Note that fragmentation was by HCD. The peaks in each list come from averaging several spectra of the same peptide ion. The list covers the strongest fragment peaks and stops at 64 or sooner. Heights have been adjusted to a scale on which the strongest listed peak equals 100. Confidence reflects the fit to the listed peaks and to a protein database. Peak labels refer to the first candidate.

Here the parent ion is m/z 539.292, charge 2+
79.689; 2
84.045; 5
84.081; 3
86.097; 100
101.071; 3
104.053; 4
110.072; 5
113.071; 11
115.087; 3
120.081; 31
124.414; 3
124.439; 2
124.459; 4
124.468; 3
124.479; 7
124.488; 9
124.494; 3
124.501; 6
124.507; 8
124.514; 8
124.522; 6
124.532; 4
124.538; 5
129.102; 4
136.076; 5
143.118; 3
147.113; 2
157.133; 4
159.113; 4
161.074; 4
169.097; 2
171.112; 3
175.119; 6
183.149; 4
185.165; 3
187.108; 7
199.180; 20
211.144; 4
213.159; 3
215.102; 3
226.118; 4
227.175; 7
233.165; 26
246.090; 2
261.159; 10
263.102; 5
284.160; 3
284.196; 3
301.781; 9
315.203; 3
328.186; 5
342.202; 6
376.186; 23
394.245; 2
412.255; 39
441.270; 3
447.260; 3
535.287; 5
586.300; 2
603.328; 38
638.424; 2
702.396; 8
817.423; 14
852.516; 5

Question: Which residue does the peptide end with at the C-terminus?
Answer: Arginine (R).

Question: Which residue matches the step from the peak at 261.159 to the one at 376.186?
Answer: It works out to 115.027, which fits aspartate (D) (residue mass 115.027).

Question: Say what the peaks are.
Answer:
m/z 175.119: y1
m/z 603.328: y5
m/z 702.396: y6
m/z 817.423: y7
m/z 261.159: b2
m/z 376.186: b3
m/z 586.300: y5-NH3
m/z 233.165: a2
m/z 187.108: internal-DV-CO
m/z 215.102: internal-DV
m/z 263.102: internal-FD
m/z 86.097: Imm-L/I
m/z 104.053: Imm-M
m/z 120.081: Imm-F

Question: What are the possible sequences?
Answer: LFDVPVMTR (0.99)